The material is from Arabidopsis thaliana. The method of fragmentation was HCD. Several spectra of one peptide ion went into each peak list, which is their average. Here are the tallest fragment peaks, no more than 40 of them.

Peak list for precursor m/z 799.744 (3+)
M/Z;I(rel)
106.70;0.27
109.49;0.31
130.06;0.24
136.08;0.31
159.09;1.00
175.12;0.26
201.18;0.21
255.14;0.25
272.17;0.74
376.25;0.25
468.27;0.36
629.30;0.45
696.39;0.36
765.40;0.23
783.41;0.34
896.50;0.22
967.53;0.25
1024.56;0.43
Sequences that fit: {"[+304.2054]-YLDSLAGLWC[+57.0215]TALGGNEPR": 0.99}
Elemental formula: C99[13C]7H165N28[15N]O32S
Share of listed intensity explained: 80%
Bonds covered: 9 of 18
Protein match: Gamma-aminobutyrate transaminase POP2, mitochondrial (POP2, Q94CE5)
Protein's organism: Arabidopsis thaliana
Stretches of unproven order: L2-D3, L8-L13, G14-E17
Fragment annotation:
136.08	immonium Y
159.09	immonium W
175.12	y1
255.14	y2-NH3
272.17	y2
468.27	b1
629.30	y6
696.39	b3
765.40	b4-H2O
783.41	b4
896.50	b5
967.53	b6
1024.56	b7